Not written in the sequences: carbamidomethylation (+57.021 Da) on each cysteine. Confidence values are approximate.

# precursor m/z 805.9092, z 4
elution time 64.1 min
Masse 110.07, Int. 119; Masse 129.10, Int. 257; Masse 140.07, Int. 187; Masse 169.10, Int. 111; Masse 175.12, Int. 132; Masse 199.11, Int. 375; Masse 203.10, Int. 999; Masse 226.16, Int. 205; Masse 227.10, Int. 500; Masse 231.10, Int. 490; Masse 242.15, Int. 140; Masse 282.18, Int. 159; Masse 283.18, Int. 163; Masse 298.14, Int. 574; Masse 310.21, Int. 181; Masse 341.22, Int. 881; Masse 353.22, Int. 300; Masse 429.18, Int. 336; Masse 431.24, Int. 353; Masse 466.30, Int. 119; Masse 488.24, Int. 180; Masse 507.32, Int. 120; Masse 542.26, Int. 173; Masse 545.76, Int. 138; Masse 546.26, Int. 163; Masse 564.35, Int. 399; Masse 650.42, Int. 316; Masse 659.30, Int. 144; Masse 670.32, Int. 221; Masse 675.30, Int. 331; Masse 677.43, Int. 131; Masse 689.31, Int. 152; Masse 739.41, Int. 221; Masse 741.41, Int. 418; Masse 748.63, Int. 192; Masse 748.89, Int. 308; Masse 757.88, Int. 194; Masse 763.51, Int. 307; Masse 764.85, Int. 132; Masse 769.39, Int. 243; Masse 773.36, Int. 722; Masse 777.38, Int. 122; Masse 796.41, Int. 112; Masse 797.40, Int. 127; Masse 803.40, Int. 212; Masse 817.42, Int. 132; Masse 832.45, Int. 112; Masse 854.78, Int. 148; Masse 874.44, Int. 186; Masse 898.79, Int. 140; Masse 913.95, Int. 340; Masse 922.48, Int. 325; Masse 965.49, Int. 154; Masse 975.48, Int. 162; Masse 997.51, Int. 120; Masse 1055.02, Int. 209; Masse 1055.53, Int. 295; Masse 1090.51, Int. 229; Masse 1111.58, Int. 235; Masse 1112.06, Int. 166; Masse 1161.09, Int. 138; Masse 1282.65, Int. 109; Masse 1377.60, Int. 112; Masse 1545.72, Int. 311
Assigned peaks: 175.12 -> y1 +R, 431.24 -> y4 +AAN, 546.26 -> y5 +D, 675.30 -> y6 +E, 803.40 -> y7 +K, 874.44 -> y8 +A, 975.48 -> y9 +T, 488.24 -> y9++, 1090.51 -> y10 +D, 545.76 -> y10++, 1377.60 -> y13 +GTE, 689.31 -> y13++, 1545.72 -> y15 +PA, 773.36 -> y15++, 913.95 -> y18++ +PAL, 1055.02 -> y21++ +GPK, 1111.58 -> y22++ +L, 1161.09 -> y23++ +V, 854.78 -> y25+++ +LQ, 997.51 -> y29+++, 231.10 -> b2 +TE, 764.85 -> y15-NH3++, 203.10 -> a2, 282.18 -> internal PAL, 283.18 -> internal GPK, 298.14 -> internal PEA, 341.22 -> internal LQV, 353.22 -> internal ALPA, 429.18 -> internal PEAM, 507.32 -> internal PKPAL, 542.26 -> internal PEAML, 670.32 -> internal PEAMLQ
Proposed sequence: TEPEAMLQVLGPKPALPAGTEDTAKEDAANR
How sure: 0.99
Molecular formula: C137H226N38O49S | Monoisotopic mass: 3219.6082 Da | Error: -0.1 ppm | Share of listed intensity explained: 57% | Organism: Homo sapiens | Precursor neutral mass: 3219.608 Da | Order taken from the database: T1-E2, P3-M6, L7-Q8, G11-K13, P14-L16, P17-A18, G19-E21, A28-N30

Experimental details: Taxon: Homo sapiens. Sample conditions: clinical group: histologically normal; time: adult; material: spinal cord; extract: basic reversed-phase peptide fractionation; method: basic reversed-phase fractionation, LTQ Orbitrap Elite; fraction: 14. Fragmented using HCD.